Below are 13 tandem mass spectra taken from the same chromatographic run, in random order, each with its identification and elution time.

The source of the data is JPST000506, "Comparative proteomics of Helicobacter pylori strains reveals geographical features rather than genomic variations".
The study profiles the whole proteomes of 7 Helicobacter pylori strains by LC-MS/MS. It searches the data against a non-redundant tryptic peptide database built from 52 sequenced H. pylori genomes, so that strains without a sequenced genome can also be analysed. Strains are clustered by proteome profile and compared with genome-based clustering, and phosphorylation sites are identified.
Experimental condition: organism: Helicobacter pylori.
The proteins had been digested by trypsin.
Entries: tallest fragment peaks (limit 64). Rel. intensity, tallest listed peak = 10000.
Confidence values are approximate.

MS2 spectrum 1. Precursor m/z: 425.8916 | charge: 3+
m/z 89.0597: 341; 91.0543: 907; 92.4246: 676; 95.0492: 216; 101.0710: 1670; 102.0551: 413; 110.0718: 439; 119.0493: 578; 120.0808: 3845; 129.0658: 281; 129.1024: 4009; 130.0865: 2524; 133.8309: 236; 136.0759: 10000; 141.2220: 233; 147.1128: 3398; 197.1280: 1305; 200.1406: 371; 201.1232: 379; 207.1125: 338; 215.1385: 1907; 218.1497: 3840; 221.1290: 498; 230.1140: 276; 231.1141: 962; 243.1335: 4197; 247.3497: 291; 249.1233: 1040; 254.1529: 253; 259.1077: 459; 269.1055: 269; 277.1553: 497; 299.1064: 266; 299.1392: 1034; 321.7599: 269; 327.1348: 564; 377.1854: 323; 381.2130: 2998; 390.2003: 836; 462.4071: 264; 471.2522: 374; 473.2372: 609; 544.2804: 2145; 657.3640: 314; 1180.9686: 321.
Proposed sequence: LEFTQLYYAK (confidence 99%)
Marked peaks:
136.0759	Y immonium
243.1335	b(2)+
129.1024	y(1)-H2O+
120.0808	F immonium
218.1497	y(2)+
147.1128	y(1)+
381.2130	y(3)+
130.0865	y(1)-NH3+
544.2804	y(4)+
215.1385	a(2)+
101.0710	Q immonium
249.1233	int(FT)
299.1392	int(YY-CO)
231.1141	int(FT-H2O)
390.2003	b(3)+
473.2372	b(4)-H2O+
327.1348	int(YY)
221.1290	int(FT-CO)
277.1553	int(LY)
102.0551	E immonium
201.1232	y(2)-NH3+
200.1406	y(2)-H2O+
657.3640	y(5)+
230.1140	int(TQ)
RT (min): 98.9

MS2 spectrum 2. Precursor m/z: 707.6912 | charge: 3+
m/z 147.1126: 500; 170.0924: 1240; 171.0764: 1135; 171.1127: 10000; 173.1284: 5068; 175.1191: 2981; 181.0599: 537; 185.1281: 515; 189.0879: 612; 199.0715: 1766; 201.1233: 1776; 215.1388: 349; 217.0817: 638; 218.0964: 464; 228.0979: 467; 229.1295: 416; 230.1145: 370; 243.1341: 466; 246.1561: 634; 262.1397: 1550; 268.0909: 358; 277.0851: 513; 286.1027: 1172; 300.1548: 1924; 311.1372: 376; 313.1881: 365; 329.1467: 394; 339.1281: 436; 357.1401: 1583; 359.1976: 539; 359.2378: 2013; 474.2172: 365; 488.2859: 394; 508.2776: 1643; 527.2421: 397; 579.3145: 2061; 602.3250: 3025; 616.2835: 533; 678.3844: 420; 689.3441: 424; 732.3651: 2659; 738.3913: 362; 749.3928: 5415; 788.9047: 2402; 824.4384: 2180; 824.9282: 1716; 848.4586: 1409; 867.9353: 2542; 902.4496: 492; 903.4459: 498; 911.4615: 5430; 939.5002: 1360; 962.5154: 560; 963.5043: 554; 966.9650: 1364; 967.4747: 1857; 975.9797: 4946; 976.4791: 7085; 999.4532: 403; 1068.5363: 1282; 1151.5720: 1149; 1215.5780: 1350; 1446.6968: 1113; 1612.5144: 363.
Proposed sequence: GIESSALSERENVFNEIAR (confidence 99%)
Marked peaks:
171.1127	b(2)+
976.4791	y(17)++ M+1
911.4615	y(16)++
749.3928	y(6)+
173.1284	int(LS-CO)
975.9797	y(17)++
602.3250	y(5)+
175.1191	y(1)+
732.3651	y(12)++
867.9353	y(15)++
788.9047	y(13)++
824.4384	y(14)++
359.2378	y(3)+
300.1548	b(3)+
967.4747	y(17)-NH3++
201.1233	int(LS)
199.0715	int(ES-H2O)
848.4586	y(7)+
966.9650	y(17)-H2O++
1446.6968	y(12)-NH3+
217.0817	int(ES)
246.1561	y(2)+
189.0879	int(ES-CO)
962.5154	y(8)+
185.1281	int(AL)
902.4496	y(16)-H2O++
243.1341	int(IE)
229.1295	y(2)-NH3+
527.2421	b(6)-H2O+
488.2859	y(4)+
474.2172	b(5)+
215.1388	int(IE-CO)
RT (min): 105.5

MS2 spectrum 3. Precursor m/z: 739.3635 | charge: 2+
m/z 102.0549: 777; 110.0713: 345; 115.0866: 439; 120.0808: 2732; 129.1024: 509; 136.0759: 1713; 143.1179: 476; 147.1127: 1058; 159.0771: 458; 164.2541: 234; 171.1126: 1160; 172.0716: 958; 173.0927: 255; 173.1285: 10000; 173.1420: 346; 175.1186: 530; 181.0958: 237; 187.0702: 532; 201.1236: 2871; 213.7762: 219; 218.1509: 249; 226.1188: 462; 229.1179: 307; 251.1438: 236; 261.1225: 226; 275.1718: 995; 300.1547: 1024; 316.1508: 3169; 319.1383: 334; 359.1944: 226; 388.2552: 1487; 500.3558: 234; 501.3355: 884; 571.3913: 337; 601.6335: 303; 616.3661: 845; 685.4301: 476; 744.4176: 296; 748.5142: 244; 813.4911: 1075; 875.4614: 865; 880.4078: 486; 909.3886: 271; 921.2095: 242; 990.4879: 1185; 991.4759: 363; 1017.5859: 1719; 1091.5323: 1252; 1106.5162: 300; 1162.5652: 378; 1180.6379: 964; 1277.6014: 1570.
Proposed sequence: SLDATDMQDILGAK (confidence 99%)
Marked peaks:
173.1285	a(2)+
316.1508	b(3)+
201.1236	b(2)+
1277.6014	y(12)+
388.2552	y(4)+
1091.5323	y(10)+
990.4879	y(9)+
171.1126	int(LG)
147.1127	y(1)+
300.1547	int(LDA)
275.1718	y(3)+
501.3355	y(5)+
875.4614	y(8)+
616.3661	y(6)+
187.0702	int(DA)
129.1024	y(1)-H2O+
143.1179	int(LG-CO)
159.0771	int(DA-CO)
1162.5652	y(11)+
229.1179	int(LD)
744.4176	y(7)+
173.0927	int(AT)
218.1509	y(2)+
RT (min): 117.4

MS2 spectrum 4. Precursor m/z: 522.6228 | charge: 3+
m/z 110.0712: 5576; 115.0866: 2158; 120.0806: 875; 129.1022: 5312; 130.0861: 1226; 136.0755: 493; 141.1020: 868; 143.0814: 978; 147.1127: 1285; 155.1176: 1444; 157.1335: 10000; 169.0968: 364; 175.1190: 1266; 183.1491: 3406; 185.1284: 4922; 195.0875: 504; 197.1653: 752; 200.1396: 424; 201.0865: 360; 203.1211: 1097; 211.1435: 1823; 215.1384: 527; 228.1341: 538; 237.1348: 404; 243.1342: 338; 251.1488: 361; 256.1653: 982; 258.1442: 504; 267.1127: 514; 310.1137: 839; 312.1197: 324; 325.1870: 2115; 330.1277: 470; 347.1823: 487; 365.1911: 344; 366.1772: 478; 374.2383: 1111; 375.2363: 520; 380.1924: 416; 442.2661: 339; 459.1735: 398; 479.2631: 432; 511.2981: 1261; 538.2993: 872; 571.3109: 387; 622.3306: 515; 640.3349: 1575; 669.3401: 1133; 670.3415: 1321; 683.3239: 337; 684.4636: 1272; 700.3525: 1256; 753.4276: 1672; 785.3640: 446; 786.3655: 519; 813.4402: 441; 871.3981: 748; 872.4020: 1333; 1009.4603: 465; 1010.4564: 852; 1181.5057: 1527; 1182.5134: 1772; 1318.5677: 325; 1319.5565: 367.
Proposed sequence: KIEAEELLEHVQK (confidence 99%)
Marked peaks:
110.0712	H immonium
129.1022	y(1)-H2O+
753.4276	y(6)+
640.3349	y(5)+
147.1127	y(1)+
511.2981	y(4)+
700.3525	b(6)+
130.0861	y(1)-NH3+
374.2383	y(3)+
622.3306	y(5)-H2O+
258.1442	y(2)-NH3+
366.1772	int(EHV)
330.1277	int(EAE)
813.4402	b(7)+
479.2631	int(LEHV)
380.1924	int(LEH)
459.1735	int(EAEE)
571.3109	b(5)+
365.1911	int(HVQ)
442.2661	b(4)+
683.3239	b(6)-NH3+
312.1197	int(EAE-H2O)
RT (min): 44.0

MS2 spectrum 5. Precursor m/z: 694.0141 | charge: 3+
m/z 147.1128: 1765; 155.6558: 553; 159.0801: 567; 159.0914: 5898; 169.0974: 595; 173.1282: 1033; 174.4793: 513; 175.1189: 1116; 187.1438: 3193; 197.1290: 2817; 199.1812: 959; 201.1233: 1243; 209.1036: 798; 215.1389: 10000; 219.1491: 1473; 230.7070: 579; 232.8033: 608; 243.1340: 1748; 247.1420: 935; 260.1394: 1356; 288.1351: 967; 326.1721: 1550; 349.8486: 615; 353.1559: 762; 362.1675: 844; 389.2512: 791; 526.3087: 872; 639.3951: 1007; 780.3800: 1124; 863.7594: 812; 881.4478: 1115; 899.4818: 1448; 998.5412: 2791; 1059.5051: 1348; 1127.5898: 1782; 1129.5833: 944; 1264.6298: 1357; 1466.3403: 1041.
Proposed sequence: EITWAGSAHEVEMLHTLR (confidence 99%)
Marked peaks:
215.1389	a(2)+
159.0914	W immonium
998.5412	y(8)+
1127.5898	y(9)+
243.1340	b(2)+
326.1721	b(3)-H2O+
899.4818	y(7)+
260.1394	int(TW-CO)
175.1189	y(1)+
639.3951	y(5)+
288.1351	int(TW)
526.3087	y(4)+
209.1036	int(AH)
389.2512	y(3)+
353.1559	int(GSAH)
RT (min): 111.5

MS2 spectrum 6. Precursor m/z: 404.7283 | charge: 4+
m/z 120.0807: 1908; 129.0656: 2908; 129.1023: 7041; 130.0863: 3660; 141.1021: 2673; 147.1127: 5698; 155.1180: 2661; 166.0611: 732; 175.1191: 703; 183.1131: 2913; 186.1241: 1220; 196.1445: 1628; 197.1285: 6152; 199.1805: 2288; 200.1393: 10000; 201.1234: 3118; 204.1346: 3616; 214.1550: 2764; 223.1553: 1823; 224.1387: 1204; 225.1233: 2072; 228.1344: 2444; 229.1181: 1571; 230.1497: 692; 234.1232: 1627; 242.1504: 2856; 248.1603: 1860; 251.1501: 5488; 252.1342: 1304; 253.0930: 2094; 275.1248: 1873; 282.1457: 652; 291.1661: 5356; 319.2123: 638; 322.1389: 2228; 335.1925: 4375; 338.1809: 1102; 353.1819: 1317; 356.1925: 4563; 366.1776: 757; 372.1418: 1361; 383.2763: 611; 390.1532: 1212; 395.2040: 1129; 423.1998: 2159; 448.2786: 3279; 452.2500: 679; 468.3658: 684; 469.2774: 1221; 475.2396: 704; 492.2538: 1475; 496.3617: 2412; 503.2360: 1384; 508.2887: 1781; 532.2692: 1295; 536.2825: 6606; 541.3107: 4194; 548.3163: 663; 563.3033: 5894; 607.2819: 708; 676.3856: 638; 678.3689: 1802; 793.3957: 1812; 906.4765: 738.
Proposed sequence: NIQIQLLDHHISGK (confidence 99%)
Marked peaks:
200.1393	a(2)+
129.1023	y(1)-H2O+
147.1127	y(1)+
291.1661	y(3)+
356.1925	b(3)+
541.3107	y(5)+
130.0863	y(1)-NH3+
204.1346	y(2)+
228.1344	b(2)+
793.3957	y(7)+
678.3689	y(6)+
503.2360	int(LDHH)
469.2774	b(4)+
186.1241	y(2)-H2O+
390.1532	int(DHH)
395.2040	int(HISG)
338.1809	b(3)-H2O+
366.1776	int(LDH)
906.4765	y(8)+
475.2396	int(HHIS)
452.2500	b(4)-NH3+
RT (min): 36.0

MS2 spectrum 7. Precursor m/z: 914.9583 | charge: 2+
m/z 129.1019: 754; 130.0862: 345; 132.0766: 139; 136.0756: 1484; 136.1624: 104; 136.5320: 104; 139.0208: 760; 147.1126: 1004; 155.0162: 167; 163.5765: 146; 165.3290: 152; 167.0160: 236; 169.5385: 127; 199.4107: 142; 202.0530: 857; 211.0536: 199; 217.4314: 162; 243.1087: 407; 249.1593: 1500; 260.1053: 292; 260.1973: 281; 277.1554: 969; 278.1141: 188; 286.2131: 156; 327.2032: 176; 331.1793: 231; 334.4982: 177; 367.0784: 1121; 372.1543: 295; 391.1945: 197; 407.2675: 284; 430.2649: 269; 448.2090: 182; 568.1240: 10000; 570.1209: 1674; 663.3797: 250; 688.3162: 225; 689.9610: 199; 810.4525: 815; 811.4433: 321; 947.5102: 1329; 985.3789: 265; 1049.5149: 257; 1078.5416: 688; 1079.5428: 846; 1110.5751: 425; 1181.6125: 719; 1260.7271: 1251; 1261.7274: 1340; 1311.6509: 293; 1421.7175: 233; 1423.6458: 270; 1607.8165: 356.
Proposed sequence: IYNQEAYHFQQFLK (confidence 99%)
Marked peaks:
249.1593	a(2)+
136.0756	Y immonium
947.5102	y(7)+
147.1126	y(1)+
277.1554	b(2)+
810.4525	y(6)+
129.1019	y(1)-H2O+
1181.6125	y(9)+
1110.5751	y(8)+
130.0862	y(1)-NH3+
372.1543	int(NQE)
407.2675	y(3)+
260.1973	y(2)+
663.3797	y(5)+
391.1945	b(3)+
RT (min): 92.5

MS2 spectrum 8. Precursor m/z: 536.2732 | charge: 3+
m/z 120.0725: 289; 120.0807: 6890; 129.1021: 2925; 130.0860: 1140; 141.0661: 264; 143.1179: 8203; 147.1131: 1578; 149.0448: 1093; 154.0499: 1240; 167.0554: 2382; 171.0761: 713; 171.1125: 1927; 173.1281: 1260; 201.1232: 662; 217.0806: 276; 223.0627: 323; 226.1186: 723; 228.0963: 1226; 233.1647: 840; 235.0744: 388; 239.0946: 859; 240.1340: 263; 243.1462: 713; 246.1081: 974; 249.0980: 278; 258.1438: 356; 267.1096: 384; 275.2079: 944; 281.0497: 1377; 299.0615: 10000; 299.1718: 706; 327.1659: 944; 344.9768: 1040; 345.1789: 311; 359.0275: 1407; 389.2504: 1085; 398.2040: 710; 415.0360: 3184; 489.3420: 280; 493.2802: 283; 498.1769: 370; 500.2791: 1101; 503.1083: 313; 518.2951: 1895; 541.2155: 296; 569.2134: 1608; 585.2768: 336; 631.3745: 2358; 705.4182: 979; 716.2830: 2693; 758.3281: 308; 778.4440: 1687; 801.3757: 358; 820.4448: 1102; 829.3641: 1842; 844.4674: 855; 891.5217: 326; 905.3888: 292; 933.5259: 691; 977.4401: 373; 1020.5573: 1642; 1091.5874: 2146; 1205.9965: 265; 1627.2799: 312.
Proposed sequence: AC[Carbamidomethyl]EHAFLFLENKK (confidence 99%)
Marked peaks:
120.0807	F immonium
129.1021	y(1)-H2O+
716.2830	b(6)+
631.3745	y(5)+
518.2951	y(4)+
829.3641	b(7)+
778.4440	y(6)+
569.2134	b(5)+
147.1131	y(1)+
130.0860	y(1)-NH3+
500.2791	y(4)-H2O+
389.2504	y(3)+
275.2079	y(2)+
498.1769	b(4)+
801.3757	a(7)+
891.5217	y(7)+
541.2155	a(5)+
Likely co-fragmented peptide: GLSGTVASLDSETLKK, 3+, precursor 535.96. Ions: b(2)+ 171.1125, b(3)+ 258.1438, y(4)+ 489.3420, y(6)+ 705.4182, y(7)+ 820.4448, y(8)+ 933.5259, y(9)+ 1020.5573, y(10)+ 1091.5874
RT (min): 26.8

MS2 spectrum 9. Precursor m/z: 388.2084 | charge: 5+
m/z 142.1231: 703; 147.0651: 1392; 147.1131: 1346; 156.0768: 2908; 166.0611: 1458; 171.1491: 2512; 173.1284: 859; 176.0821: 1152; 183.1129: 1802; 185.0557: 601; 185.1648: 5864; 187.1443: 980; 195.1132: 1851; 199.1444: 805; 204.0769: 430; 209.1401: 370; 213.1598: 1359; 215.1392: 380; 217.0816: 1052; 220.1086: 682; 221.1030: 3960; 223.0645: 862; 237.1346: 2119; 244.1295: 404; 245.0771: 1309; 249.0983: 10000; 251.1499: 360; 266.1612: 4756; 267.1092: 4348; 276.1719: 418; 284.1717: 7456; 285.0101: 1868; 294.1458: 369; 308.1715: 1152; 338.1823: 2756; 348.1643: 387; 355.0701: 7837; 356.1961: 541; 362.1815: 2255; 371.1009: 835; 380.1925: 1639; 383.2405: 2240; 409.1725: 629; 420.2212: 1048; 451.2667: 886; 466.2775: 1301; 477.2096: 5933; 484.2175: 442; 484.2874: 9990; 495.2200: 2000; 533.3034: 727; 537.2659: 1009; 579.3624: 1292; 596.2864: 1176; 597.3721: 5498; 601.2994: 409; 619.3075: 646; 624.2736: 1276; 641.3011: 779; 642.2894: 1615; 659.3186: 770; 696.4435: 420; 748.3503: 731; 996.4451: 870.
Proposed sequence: EHLDFKDEQVVLTVHK (confidence 99%)
Marked peaks:
249.0983	b(2)-H2O+
484.2874	y(4)+
284.1717	y(2)+
477.2096	b(4)-H2O+
185.1648	int(VL-CO)
597.3721	y(5)+
266.1612	y(2)-H2O+
267.1092	b(2)+
338.1823	int(TVH)
171.1491	int(VV-CO)
362.1815	b(3)-H2O+
383.2405	y(3)+
237.1346	int(VH)
495.2200	b(4)+
380.1925	b(3)+
642.2894	b(5)+
213.1598	int(VL)
147.1131	y(1)+
245.0771	int(DE)
466.2775	y(4)-H2O+
579.3624	y(5)-H2O+
624.2736	b(5)-H2O+
217.0816	int(DE-CO)
187.1443	int(LT-CO)
451.2667	int(LTVH)
996.4451	b(8)-H2O+
199.1444	int(VV)
696.4435	y(6)+
276.1719	int(FK)
244.1295	int(KD)
215.1392	int(LT)
209.1401	int(VH-CO)
251.1499	int(HL)
RT (min): 29.1

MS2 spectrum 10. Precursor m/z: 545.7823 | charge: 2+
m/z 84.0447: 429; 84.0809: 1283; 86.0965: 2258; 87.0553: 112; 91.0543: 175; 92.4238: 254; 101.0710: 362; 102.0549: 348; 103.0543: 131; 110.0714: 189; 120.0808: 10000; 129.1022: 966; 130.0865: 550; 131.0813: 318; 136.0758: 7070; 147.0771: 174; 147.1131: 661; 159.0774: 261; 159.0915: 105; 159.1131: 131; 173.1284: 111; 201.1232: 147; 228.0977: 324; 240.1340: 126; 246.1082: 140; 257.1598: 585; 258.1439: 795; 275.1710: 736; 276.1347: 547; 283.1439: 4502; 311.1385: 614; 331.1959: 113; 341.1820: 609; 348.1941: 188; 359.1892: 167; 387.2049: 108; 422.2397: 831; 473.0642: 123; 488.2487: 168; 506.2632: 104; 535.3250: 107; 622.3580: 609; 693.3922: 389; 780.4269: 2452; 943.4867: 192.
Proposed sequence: FYSASLFQK (confidence 99%)
Marked peaks:
120.0808	F immonium
136.0758	Y immonium
283.1439	a(2)+
780.4269	y(7)+
86.0965	L/I immonium
84.0809	K-NH3 immonium
129.1022	y(1)-H2O+
422.2397	y(3)+
258.1439	y(2)-NH3+
275.1710	y(2)+
147.1131	y(1)+
311.1385	b(2)+
622.3580	y(5)+
257.1598	y(2)-H2O+
130.0865	y(1)-NH3+
276.1347	int(FQ)
84.0447	Q-NH3 immonium
693.3922	y(6)+
101.0710	Q immonium
228.0977	int(SAS-H2O)
131.0813	int(SA-CO)
159.0774	int(SA)
943.4867	y(8)+
348.1941	int(SLF)
201.1232	int(SL)
246.1082	int(SAS)
173.1284	int(SL-CO)
535.3250	y(4)+
RT (min): 50.9

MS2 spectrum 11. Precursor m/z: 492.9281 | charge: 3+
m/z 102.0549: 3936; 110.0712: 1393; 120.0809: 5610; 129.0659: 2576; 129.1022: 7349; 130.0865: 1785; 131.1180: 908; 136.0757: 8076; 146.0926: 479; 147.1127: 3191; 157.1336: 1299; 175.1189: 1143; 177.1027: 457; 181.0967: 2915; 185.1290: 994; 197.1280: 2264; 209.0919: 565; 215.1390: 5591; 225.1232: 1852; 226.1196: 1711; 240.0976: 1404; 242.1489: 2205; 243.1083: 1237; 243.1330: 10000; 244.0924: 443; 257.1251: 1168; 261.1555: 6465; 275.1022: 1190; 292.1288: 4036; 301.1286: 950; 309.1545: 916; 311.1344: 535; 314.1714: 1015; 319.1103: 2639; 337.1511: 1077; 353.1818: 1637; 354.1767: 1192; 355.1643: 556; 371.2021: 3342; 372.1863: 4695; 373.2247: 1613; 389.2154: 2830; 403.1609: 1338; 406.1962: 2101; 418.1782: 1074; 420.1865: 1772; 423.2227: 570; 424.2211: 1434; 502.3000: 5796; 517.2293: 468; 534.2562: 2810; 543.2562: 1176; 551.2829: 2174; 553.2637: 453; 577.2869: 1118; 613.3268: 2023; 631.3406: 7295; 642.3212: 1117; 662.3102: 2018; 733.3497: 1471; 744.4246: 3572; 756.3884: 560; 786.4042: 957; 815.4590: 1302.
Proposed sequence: LEYQQALEIQNK (confidence 99%)
Marked peaks:
243.1330	b(2)+
136.0757	Y immonium
129.1022	y(1)-H2O+
631.3406	y(5)+
261.1555	y(2)+
502.3000	y(4)+
215.1390	a(2)+
372.1863	y(3)-NH3+
292.1288	int(YQ)
102.0549	E immonium
744.4246	y(6)+
371.2021	y(3)-H2O+
147.1127	y(1)+
389.2154	y(3)+
534.2562	b(4)+
242.1489	int(IQ)
406.1962	b(3)+
613.3268	y(5)-H2O+
662.3102	b(5)+
225.1232	b(2)-H2O+
130.0865	y(1)-NH3+
420.1865	int(YQQ)
733.3497	b(6)+
815.4590	y(7)+
157.1336	int(AL-CO)
243.1083	int(QN)
257.1251	int(QQ)
314.1714	int(ALE)
185.1290	int(AL)
517.2293	b(4)-NH3+
RT (min): 29.3

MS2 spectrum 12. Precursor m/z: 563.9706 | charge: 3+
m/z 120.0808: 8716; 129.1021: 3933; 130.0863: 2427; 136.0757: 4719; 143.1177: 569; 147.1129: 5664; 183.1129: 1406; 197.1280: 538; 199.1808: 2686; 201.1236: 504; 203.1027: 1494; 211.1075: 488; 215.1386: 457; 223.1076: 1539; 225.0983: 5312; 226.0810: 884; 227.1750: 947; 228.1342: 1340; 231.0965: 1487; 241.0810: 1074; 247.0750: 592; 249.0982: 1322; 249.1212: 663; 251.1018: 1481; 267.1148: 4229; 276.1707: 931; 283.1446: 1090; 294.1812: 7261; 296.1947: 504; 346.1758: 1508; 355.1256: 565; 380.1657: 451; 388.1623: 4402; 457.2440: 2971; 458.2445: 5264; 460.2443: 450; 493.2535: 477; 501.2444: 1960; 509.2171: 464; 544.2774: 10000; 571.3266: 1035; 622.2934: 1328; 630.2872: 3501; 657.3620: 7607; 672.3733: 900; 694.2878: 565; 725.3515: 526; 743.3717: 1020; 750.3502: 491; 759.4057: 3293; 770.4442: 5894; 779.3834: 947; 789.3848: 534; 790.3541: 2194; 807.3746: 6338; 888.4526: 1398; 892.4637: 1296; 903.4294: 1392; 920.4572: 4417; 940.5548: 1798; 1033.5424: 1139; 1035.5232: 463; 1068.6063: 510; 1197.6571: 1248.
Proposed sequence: LNQHEQGLLISYFK (confidence 99%)
Marked peaks:
544.2774	y(4)+
120.0808	F immonium
657.3620	y(5)+
294.1812	y(2)+
807.3746	b(7)+
770.4442	y(6)+
147.1129	y(1)+
136.0757	Y immonium
920.4572	b(8)+
129.1021	y(1)-H2O+
457.2440	y(3)+
199.1808	int(LL-CO)
130.0863	y(1)-NH3+
790.3541	b(7)-NH3+
940.5548	y(8)+
223.1076	int(SY-CO)
251.1018	int(SY)
183.1129	int(IS-H2O)
903.4294	b(8)-NH3+
228.1342	b(2)+
622.2934	b(5)+
892.4637	a(8)+
1197.6571	y(10)+
1033.5424	b(9)+
779.3834	a(7)+
227.1750	int(LL)
276.1707	y(2)-H2O+
1068.6063	y(9)+
201.1236	int(IS)
750.3502	b(6)+
211.1075	b(2)-NH3+
493.2535	b(4)+
380.1657	int(NQH)
RT (min): 105.6

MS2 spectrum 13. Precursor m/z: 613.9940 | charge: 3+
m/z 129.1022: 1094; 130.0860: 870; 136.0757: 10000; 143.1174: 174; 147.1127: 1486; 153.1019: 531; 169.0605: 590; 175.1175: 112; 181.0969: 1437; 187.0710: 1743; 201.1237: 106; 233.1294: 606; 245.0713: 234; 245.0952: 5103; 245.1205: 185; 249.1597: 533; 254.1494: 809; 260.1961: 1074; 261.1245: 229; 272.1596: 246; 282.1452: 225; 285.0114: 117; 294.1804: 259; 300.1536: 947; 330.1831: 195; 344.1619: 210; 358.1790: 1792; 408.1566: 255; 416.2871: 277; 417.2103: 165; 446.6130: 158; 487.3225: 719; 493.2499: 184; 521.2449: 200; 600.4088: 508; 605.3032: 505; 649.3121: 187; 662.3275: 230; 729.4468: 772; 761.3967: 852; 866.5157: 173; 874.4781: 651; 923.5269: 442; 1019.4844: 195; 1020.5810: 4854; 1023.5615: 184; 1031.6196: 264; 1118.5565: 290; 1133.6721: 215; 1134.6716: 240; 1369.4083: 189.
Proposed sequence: EGIYPM[Oxidation]IPGHEIAGVIK (confidence 99%)
Marked peaks:
136.0757	Y immonium
245.0952	int(PM[Oxidation])
1020.5810	y(10)+
358.1790	int(PM[Oxidation]I)
187.0710	b(2)+
147.1127	y(1)+
129.1022	y(1)-H2O+
260.1961	y(2)+
300.1536	b(3)+
130.0860	y(1)-NH3+
729.4468	y(7)+
487.3225	y(5)+
233.1294	int(YP-CO)
169.0605	b(2)-H2O+
600.4088	y(6)+
605.3032	int(PGHEIA)
923.5269	y(9)+
416.2871	y(4)+
408.1566	int(YPM[Oxidation])
272.1596	a(3)+
1134.6716	y(11)+ M+1
261.1245	int(YP)
282.1452	b(3)-H2O+
1133.6721	y(11)+
521.2449	int(IYPM[Oxidation])
649.3121	int(PM[Oxidation]IPGH)
866.5157	y(8)+
RT (min): 91.8